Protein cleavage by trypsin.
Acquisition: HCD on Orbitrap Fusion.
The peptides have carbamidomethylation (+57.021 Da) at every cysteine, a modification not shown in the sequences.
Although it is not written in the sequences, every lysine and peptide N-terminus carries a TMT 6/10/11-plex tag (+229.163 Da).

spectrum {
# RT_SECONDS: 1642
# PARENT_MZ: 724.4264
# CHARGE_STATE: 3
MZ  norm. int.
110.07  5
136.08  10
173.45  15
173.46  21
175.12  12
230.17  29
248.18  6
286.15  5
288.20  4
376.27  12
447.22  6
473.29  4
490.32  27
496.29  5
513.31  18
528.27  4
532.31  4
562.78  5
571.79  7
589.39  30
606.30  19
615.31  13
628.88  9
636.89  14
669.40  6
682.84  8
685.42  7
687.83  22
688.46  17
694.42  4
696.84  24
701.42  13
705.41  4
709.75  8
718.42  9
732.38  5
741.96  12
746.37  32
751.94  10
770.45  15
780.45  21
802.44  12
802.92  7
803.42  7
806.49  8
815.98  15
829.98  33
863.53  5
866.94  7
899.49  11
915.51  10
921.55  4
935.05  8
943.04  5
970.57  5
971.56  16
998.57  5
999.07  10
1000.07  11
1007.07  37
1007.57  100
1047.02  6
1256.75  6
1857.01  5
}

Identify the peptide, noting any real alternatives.
GCLELIKETGVPIAGR (very high)

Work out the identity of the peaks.
b11++ = 829.98 | whole tag = 230.17 | b10++ = 780.45 | y5 = 513.31 | y8 = 770.45 | b7++ = 636.89 | b8++ = 701.42 | y1 = 175.12 | b5 = 802.44 | y12++ = 741.96 | y9 = 899.49 | b15++ = 999.07 | b6 = 915.51 | b9++ = 751.94 | precursor-H2O+++ = 718.42 | y10++ = 628.88 | b13++ = 935.05 | y13++ = 806.49 | y11++ = 685.42 | y10 = 1256.75 | y7 = 669.40 | b2 = 447.22 | y15++ = 943.04 | y5-NH3 = 496.29 | b14++ = 970.57 | y3-NH3 = 286.15 | a3 = 532.31